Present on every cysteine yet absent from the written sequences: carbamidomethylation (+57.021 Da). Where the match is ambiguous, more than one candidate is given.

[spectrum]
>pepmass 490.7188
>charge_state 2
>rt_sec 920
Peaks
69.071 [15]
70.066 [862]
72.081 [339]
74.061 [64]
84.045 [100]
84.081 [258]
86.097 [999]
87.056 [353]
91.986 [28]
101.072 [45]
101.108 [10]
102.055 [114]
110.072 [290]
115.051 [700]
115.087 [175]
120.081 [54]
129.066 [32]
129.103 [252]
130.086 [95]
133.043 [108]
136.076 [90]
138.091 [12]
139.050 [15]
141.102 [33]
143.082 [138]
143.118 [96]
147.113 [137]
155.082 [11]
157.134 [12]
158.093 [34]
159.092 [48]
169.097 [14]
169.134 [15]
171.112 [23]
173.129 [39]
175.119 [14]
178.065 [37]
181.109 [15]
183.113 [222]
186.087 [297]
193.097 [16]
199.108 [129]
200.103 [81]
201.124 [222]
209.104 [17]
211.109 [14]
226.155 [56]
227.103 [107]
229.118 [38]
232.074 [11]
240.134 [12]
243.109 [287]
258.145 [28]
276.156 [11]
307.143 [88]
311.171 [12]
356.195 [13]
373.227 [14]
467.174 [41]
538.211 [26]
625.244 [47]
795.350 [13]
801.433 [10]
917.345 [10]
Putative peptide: (+43.01)-AAGLSACCK, 90%
Modified residues: carbamylation on the N-terminus
Monoisotopic mass: 979.4215 Da
Precursor mass error: +1.5 ppm
Share of listed intensity explained: 60%
Bond coverage: 8 of 8
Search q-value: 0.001
Precursor neutral mass: 979.423 Da
Order not fixed by the main ion series: none
Fragment matches: 84.081 is immonium K-NH3 | 86.097 is immonium L/I | 87.056 is a1 | 101.072 is int. AG-CO | 101.108 is immonium K | 115.051 is b1 | 129.066 is int. AG | 129.103 is y1-H2O | 130.086 is y1-NH3 | 133.043 is immonium C(cam) | 143.118 is int. GL-CO | 147.113 is y1 | 158.093 is a2 | 171.112 is int. GL | 173.129 is int. LS-CO | 183.113 is int. LS-H2O | 186.087 is b2 | 201.124 is int. LS | 232.074 is int. AC | 240.134 is int. GLS-H2O | 243.109 is b3 | 258.145 is int. GLS | 307.143 is y2 | 356.195 is b4 | 467.174 is y3 | 538.211 is y4 | 625.244 is y5 | 795.350 is y7

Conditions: The sample: organism: Vibrio anguillarum. The protease here was trypsin. The fragmentation method was HCD, and the measurements were made on Q Exactive.